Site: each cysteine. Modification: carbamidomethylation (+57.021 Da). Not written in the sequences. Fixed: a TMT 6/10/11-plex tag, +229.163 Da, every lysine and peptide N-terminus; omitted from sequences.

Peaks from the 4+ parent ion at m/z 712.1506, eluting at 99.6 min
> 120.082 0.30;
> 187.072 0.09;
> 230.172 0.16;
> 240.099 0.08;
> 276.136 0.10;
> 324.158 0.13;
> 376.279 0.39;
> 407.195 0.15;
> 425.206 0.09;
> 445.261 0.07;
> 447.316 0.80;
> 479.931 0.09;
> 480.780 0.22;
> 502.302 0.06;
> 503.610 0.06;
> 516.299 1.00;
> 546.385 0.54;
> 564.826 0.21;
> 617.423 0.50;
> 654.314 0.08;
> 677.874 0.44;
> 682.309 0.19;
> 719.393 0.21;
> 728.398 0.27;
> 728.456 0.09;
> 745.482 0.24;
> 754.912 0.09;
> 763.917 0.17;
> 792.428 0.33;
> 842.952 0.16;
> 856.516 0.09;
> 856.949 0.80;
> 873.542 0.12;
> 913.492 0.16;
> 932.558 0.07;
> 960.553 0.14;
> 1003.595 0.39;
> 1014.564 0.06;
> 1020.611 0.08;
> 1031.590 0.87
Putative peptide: RPSFATAAPPETAGELFQQAVAK (high)
Mods: only the fixed ones
Chemical formula: C123[13C]8H207N31[15N]2O37
Error: +6.8 ppm
Share of listed intensity explained: 93%
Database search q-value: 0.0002
Source protein: D-aminoacyl-tRNA deacylase (dtd, B8FQT8)
Protein positions: 90-112
Stretches of unproven order: R1-T6, P10-E11
Explained peaks: {"120.082": "imm(F)", "187.072": "GE internal", "230.172": "cleaved tag", "276.136": "FQ internal", "324.158": "PPE internal", "376.279": "y_1", "407.195": "SFAT internal", "425.206": "PPET internal", "445.261": "b_6^2+", "447.316": "y_2", "480.780": "b_7^2+", "516.299": "b_8^2+", "546.385": "y_3", "564.826": "b_9^2+", "617.423": "y_4", "677.874": "b_11^2+", "719.393": "b_12-H2O^2+", "728.398": "b_12^2+", "728.456": "y_5-NH3", "745.482": "y_5", "754.912": "b_13-H2O^2+", "763.917": "b_13^2+", "792.428": "b_14^2+", "856.516": "y_6-NH3", "856.949": "b_15^2+", "873.542": "y_6", "913.492": "b_16^2+", "932.558": "a_7", "960.553": "b_7", "1003.595": "a_8", "1014.564": "b_8-NH3", "1020.611": "y_7", "1031.590": "b_8"}

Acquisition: Sample source (organism): Desulfitobacterium hafniense DCB-2. The protease here was trypsin. The fragmentation method was HCD, and the measurements were made on Orbitrap Fusion Lumos.